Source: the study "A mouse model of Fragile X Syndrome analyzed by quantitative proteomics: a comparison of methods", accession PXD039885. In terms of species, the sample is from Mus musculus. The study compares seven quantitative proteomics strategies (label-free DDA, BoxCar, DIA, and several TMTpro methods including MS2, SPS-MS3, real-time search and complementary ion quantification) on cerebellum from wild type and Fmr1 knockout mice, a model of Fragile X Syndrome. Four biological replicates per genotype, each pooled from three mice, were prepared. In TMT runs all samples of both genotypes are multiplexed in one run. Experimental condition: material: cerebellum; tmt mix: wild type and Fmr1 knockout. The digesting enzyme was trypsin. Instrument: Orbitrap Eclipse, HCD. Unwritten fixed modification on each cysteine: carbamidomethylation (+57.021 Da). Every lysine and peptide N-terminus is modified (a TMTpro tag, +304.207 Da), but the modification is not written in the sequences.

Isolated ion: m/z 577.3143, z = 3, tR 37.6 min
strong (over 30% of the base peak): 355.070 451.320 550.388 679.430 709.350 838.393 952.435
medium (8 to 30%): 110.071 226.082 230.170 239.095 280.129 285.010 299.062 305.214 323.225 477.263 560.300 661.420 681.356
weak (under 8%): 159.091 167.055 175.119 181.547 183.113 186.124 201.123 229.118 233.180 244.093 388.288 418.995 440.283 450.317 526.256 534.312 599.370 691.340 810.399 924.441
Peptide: GDTMENVEVK 99%
Mods: only the fixed ones
Chemical formula: C61[13C]14H126N14[15N]4O25S
Theoretical neutral mass: 1728.9213 Da
Mass error: -0.2 ppm
Share of listed intensity explained: 66%
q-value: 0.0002
Protein's organism: Mus musculus
Order not fixed by the main ion series: G1-D2, T3-M4
Annotated peaks: 201.123 [internal VE-CO]; 226.082 [internal EN-H2O]; 229.118 [internal VE]; 244.093 [internal EN]; 305.214 [intact tag]; 451.320 [y1]; 477.263 [b2]; 550.388 [y2]; 560.300 [b3-H2O]; 661.420 [y3-H2O]; 679.430 [y3]; 681.356 [a4]; 691.340 [b4-H2O]; 709.350 [b4]; 810.399 [a5]; 838.393 [b5]; 924.441 [a6]; 952.435 [b6]